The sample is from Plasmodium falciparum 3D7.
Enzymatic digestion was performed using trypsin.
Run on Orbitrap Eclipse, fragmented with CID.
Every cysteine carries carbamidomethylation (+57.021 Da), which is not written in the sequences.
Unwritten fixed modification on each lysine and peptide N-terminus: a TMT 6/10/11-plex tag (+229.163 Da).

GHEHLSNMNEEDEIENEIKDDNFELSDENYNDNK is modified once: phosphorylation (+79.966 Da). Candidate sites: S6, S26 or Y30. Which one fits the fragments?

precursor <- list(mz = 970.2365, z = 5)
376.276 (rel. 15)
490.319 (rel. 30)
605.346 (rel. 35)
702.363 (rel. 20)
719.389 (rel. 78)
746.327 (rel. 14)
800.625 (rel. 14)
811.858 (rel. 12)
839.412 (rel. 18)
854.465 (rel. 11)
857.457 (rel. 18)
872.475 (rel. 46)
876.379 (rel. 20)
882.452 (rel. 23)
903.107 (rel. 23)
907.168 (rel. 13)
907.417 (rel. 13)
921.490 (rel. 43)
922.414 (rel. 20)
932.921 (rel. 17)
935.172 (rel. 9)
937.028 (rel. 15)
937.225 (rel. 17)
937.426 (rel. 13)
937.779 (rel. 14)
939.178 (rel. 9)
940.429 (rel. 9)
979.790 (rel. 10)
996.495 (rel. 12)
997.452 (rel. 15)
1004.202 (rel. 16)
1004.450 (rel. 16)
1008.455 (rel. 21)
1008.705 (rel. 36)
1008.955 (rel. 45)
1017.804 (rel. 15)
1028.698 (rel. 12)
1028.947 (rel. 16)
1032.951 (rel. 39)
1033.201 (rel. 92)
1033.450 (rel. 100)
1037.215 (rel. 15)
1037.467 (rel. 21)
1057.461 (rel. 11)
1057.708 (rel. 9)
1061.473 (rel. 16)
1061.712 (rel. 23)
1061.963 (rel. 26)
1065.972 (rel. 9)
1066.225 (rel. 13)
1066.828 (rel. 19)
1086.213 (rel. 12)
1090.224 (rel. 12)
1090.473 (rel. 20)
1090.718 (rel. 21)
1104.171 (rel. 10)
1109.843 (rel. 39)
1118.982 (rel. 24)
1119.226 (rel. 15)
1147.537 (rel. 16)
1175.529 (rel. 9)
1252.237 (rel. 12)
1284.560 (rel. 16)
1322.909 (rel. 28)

The site is S26, and the peptide is written GHEHLSNMNEEDEIENEIKDDNFELS(+79.97)DENYNDNK. y5 at 882.452, y6 at 996.495 and b28(3+) at 1284.560: consistent with S26, not with Y30. A fit to b19(3+) at 903.107, b24(3+) at 1109.843 and b17(2+) at 1118.982 is obtained with S26 and not with S6.

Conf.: 99%
Peak annotations:
719.39 → y4
1109.84 → b24(3+)
605.35 → y3
490.32 → y2
1118.98 → b17(2+)
903.11 → b19(3+)
882.45 → y5
876.38 → b13(2+)
702.36 → y4-NH3
1066.83 → b23(3+)
932.92 → b14(2+)
1284.56 → b28(3+)
1147.54 → b25(3+)
376.28 → y1
1017.80 → b22(3+)
997.45 → b15(2+)
746.33 → b17(3+)
996.50 → y6
811.86 → b12(2+)
979.79 → b21(3+)
1175.53 → b18(2+)